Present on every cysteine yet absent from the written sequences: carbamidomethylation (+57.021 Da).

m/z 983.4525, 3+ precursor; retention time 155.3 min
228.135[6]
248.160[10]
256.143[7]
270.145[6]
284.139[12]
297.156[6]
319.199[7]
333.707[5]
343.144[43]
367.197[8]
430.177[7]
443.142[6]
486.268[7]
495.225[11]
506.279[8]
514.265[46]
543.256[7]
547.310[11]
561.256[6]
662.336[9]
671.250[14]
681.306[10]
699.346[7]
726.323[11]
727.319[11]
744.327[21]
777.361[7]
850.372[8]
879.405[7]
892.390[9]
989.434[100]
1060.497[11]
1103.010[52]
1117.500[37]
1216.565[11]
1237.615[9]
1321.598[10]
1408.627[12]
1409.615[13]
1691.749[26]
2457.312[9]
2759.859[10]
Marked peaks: y2 +TK at 248.160, y3 +A at 319.199, y5 +LD at 547.310, y6 +D at 662.336, y7 +D at 777.361, y8 +D at 892.390, y9 +P at 989.434, y9^2 at 495.225, y10 +A at 1060.497, y11 +G at 1117.500, y13 +GF at 1321.598, y14 +S at 1408.627, y16 +PW at 1691.749, y21^2 at 1103.010, b4 at 430.177, b7 +NSL at 744.327, b7-H2O at 726.323, b7-NH3 at 727.319, internal PW-CO at 256.143, internal PTA at 270.145, internal PW at 284.139, internal NPM at 343.144, internal PPTA at 367.197, internal PDDD at 443.142, internal PPTAF at 514.265, internal PMNSL at 543.256, internal PDDDLD at 671.250
Proposed peptide: SNPMNSLPPTAFPWSGFGAPDDDLDATK
Chance of being right: 99%
Mods: none
Formula: C131H190N32O44S
Calculated mass: 2947.3334 Da
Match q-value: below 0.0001
Organism: Mus musculus

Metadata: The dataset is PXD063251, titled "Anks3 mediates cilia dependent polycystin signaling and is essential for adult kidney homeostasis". The specimen is from Mus musculus. The study asks how Anks3 mediates cilia-dependent polycystin signaling in the kidney. Anks3 was immunoprecipitated from primary kidney cell cultures of an inducible Pkd1 conditional mouse line, with (Pkd1 knockout) or without (wild type) in vitro doxycycline induction, three mice each. The Anks3 interactors and phosphorylation changes were compared by label-free proteomics. Anti-Anks3 immunoprecipitation with Protein G magnetic beads; SDS-PAGE, 75 kDa band excised, in-gel reduction, alkylation and trypsin digestion; nanoACQUITY C18 nanoLC, Orbitrap HCD MS/MS, label-free quantitation, triplicate injections. Sample details: strain: Pkd1 flox/flox; Pax8rtTA; TetOCre; material: primary kidney cell culture; extract: anti-Anks3 immunoprecipitate, 75 kDa gel band. Protease: trypsin. Instrument of acquisition: Q Exactive Plus.